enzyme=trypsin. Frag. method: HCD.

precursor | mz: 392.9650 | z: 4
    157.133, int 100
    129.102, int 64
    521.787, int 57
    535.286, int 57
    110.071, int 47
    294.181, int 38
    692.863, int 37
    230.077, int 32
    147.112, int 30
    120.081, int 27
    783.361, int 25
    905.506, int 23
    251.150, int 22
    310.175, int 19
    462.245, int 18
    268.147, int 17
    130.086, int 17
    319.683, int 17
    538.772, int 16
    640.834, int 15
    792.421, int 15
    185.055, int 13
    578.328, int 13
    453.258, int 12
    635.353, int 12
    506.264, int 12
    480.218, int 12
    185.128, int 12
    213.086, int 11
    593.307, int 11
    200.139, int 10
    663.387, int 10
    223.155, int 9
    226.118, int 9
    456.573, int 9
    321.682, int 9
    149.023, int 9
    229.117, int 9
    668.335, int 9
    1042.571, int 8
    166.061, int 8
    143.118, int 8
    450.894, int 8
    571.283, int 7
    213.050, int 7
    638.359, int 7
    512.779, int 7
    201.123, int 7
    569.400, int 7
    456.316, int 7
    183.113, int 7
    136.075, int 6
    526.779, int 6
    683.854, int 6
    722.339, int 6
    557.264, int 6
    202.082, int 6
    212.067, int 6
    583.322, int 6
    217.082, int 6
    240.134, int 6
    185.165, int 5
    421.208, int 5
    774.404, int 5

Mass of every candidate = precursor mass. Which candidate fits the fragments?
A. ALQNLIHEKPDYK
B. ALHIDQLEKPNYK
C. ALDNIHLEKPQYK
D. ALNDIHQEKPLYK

Chosen: C (ALDNIHLEKPQYK).

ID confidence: confident, 99%
Assigned peaks: 110.071 [imm(H)]; 129.102 [y1-H2O]; 130.086 [y1-NH3]; 136.075 [imm(Y)]; 147.112 [y1]; 157.133 [a2]; 185.128 [b2]; 201.123 [internal LD-CO]; 202.082 [internal DN-CO]; 223.155 [internal IH-CO]; 226.118 [internal PQ]; 229.117 [internal LD]; 230.077 [internal DN]; 251.150 [internal IH]; 268.147 [y4^2]; 310.175 [y2]; 421.208 [y3-NH3]; 453.258 [y7^2]; 462.245 [y11^3]; 480.218 [internal DNIH]; 512.779 [y8-H2O^2]; 521.787 [y8^2]; 535.286 [y4]; 578.328 [y9^2]; 635.353 [y10^2]; 663.387 [y5]; 683.854 [y11-H2O^2]; 692.863 [y11^2]; 792.421 [y6]; 905.506 [y7]; 1042.571 [y8]